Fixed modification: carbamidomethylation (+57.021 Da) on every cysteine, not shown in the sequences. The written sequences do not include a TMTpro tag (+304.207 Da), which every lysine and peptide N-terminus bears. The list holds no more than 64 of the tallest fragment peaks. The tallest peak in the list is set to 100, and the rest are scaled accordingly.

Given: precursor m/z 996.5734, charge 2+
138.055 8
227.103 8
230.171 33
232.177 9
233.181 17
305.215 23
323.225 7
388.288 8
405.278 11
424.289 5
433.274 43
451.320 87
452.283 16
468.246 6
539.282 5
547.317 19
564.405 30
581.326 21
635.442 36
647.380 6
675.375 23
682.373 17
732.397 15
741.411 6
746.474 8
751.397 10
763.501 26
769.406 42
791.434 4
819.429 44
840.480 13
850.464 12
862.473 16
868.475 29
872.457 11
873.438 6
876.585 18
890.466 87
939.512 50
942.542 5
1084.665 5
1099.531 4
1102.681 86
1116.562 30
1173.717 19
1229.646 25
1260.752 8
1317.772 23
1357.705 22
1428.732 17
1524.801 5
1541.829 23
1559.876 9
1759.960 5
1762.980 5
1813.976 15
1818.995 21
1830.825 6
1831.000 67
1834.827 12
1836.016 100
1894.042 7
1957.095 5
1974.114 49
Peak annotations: 227.103 = internal-PE | 305.215 = intact tag | 405.278 = a1 | 433.274 = b1 | 451.320 = y1 | 468.246 = internal-PEIQ | 539.282 = internal-PEIQA | 547.317 = b2 | 564.405 = y2 | 635.442 = y3 | 647.380 = a3 | 675.375 = b3 | 732.397 = b4 | 746.474 = y4-NH3 | 763.501 = y4 | 791.434 = a5 | 819.429 = b5 | 862.473 = a6 | 872.457 = b6-H2O | 873.438 = b6-NH3 | 876.585 = y5 | 890.466 = b6 | 1084.665 = y7-H2O | 1099.531 = b8-NH3 | 1102.681 = y7 | 1116.562 = b8 | 1173.717 = y8 | 1229.646 = b9 | 1260.752 = y9 | 1317.772 = y10 | 1357.705 = b10 | 1428.732 = b11 | 1524.801 = b12-NH3 | 1541.829 = b12 | 1559.876 = y12
Hits:
1. QNQGSAPEIQALK (99%)
Elemental formula: C74[13C]14H148N20[15N]4O27 | Precursor error: +1.3 ppm | Share of listed intensity explained: 57% | From protein: Protein Hook homolog 3 (HOOK3, A0A9F2NB47) | Position in protein: 582-594 | Protein's organism: Python bivittatus | Order not fixed by the main ion series: P7-E8

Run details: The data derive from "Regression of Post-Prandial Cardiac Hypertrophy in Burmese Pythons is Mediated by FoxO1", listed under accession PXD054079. Organism: Python bivittatus. Peptides were produced with trypsin as the protease. Which instrument? Q Exactive HF-X. These are deconvoluted peaks, so an ion of higher charge, the precursor included, can appear at its 1+ m/z.